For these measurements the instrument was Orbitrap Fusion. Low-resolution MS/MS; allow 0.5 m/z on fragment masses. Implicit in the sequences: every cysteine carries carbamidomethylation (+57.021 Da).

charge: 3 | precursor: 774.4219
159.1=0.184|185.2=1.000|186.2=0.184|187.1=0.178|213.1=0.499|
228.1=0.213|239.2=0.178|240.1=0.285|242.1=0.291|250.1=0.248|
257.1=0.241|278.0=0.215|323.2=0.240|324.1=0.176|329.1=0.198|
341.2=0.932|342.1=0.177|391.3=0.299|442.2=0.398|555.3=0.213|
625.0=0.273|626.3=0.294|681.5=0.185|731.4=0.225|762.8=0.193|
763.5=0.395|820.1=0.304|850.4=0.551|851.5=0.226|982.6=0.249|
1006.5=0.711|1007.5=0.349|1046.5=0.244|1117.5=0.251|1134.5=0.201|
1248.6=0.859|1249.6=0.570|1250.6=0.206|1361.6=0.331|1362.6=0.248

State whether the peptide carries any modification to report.
Yes, specifically a heavy SILAC label on K20.

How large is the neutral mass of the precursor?
2320.244 Da, calculated as (m/z − 1.00728) × 3.

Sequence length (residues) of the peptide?
The peptide is 20 residues long.

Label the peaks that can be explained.
* 442.2 = y_3
* 555.3 = y_4
* 278.0 = y_4²⁺
* 626.3 = y_5
* 763.5 = y_6
* 850.4 = y_7
* 1006.5 = y_9
* 1134.5 = y_10
* 1248.6 = y_11
* 625.0 = y_11²⁺
* 1361.6 = y_12
* 681.5 = y_12²⁺
* 762.8 = y_13²⁺
* 820.1 = y_14²⁺
* 213.1 = b_2
* 1117.5 = y_10-NH3
* 185.2 = a_2
* 323.2 = b_3-H2O or y_2-H2O
* 341.2 = y_2 or b_3
* 1046.5 = y_18-NH3²⁺ or y_18-H2O²⁺
* 159.1 = imm W
* 851.5 = y_7 M+1
* 1007.5 = y_9 M+1
* 1249.6 = y_11 M+1
* 1362.6 = y_12 M+1

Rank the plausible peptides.
VLQQTLNYINQGVSHALTWK(+8.01) [0.99]

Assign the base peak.
m/z 185.2 is assigned as a_2, that is, the first 2 residues (VL), charge 1+, minus CO.

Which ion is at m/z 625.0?
The peak at m/z 625.0 is assigned to y_11²⁺, which represents the last 11 residues (NQGVSHALTWK), charge 2+.

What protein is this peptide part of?
Importin-7 (IPO7, O95373), residues 321 to 340.